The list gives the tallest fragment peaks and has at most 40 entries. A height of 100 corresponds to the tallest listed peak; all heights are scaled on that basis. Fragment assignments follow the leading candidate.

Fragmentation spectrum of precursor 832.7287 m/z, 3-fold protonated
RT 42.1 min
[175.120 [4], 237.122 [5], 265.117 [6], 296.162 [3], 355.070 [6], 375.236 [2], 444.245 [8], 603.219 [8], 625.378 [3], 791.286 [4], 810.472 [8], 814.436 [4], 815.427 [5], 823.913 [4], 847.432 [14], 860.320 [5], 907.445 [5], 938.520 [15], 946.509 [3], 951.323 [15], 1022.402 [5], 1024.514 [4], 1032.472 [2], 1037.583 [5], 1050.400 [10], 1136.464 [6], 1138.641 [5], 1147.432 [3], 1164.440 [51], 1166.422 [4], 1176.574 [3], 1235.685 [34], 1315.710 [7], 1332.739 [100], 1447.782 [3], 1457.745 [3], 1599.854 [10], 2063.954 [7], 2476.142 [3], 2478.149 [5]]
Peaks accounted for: y1 +R 175.120, y3 +LS 375.236, y5 +HI 625.378, y8 +QNA 938.520, y9 +V 1037.583, y10 +T 1138.641, y11 +P 1235.685, y12 +P 1332.739, b5 603.219, b7 +TS 791.286, b8 +C[+57.0215] 951.323, b9 +V 1050.400, b10 +N 1164.440, y12-17 1315.710, b10-17 1147.432, a9 1022.402, internal PPT 296.162
Sequence: C[+39.9949]RSTDTSC[+57.0215]VNPPTVQNAHILSR, likely, 70%

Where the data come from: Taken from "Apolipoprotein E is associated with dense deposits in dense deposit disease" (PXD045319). This one is from Homo sapiens. Sample details: material: laser-microdissected glomeruli (FFPE kidney biopsy); clinical group: C3 glomerulonephritis. Enzyme: trypsin.